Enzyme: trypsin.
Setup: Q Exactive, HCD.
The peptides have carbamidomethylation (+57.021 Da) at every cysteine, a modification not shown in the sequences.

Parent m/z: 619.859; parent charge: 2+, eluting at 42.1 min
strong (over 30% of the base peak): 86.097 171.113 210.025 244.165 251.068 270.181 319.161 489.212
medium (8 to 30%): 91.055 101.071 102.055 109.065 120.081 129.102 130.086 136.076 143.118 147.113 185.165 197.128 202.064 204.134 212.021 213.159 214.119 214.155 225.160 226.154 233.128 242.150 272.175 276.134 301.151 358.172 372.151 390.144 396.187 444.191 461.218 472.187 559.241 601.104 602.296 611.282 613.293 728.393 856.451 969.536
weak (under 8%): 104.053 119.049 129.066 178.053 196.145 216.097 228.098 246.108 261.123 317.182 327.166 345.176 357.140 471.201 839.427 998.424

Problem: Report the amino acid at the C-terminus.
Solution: The residue is lysine (K).

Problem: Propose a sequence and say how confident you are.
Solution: VAVIQDQQIPK 99%

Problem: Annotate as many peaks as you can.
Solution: 147.113 (y(1)) | 244.165 (y(2)) | 728.393 (y(6)) | 856.451 (y(7)) | 969.536 (y(8)) | 171.113 (b(2)) | 270.181 (b(3)) | 129.102 (y(1)-H2O) | 130.086 (y(1)-NH3) | 226.154 (y(2)-H2O) | 839.427 (y(7)-NH3) | 143.118 (a(2)) | 372.151 (QDQ internal) | 86.097 (imm. L/I) | 101.071 (imm. Q)